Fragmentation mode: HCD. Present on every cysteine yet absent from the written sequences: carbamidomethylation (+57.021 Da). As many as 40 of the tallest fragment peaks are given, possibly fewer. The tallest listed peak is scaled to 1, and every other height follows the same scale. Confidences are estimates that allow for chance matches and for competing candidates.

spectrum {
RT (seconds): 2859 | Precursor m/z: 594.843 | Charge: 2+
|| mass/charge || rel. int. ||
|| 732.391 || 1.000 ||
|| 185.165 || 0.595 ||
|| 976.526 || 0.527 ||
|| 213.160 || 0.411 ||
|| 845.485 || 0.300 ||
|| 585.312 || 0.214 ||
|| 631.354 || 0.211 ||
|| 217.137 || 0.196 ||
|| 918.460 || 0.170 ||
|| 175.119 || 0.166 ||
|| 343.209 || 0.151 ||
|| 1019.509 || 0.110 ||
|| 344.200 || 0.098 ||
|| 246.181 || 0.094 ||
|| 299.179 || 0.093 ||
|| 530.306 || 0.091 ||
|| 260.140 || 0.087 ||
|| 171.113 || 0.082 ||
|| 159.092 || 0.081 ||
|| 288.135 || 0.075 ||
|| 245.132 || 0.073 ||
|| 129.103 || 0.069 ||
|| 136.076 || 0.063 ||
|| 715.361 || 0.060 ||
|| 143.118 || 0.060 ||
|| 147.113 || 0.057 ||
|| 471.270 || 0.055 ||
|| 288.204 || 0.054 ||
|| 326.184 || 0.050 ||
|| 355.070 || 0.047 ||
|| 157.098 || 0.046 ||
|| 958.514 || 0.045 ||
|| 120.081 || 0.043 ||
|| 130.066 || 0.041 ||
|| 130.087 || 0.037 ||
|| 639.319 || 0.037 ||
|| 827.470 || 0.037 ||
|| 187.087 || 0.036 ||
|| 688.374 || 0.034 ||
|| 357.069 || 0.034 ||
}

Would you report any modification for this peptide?
None.

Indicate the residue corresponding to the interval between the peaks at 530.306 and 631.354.
For a gap of 101.048, the match is threonine (T), with residue mass 101.048.

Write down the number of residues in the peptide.
10 residues in total.

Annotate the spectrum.
175.12 = y(1), 288.20 = y(2), 530.31 = y(4), 631.35 = y(5), 845.49 = y(7), 976.53 = y(8), 213.16 = b(2), 344.20 = b(3), 827.47 = y(7)-H2O, 958.51 = y(8)-H2O, 185.17 = a(2), 217.14 = internal-IM-CO, 245.13 = internal-IM

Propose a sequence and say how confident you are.
VIMLTTNQIR - 99%

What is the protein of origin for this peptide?
AP-3 complex subunit delta-1 (AP3D1, O14617), residues 108 to 117.

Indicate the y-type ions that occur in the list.
y1, y2, y4, y5, y7 and y8.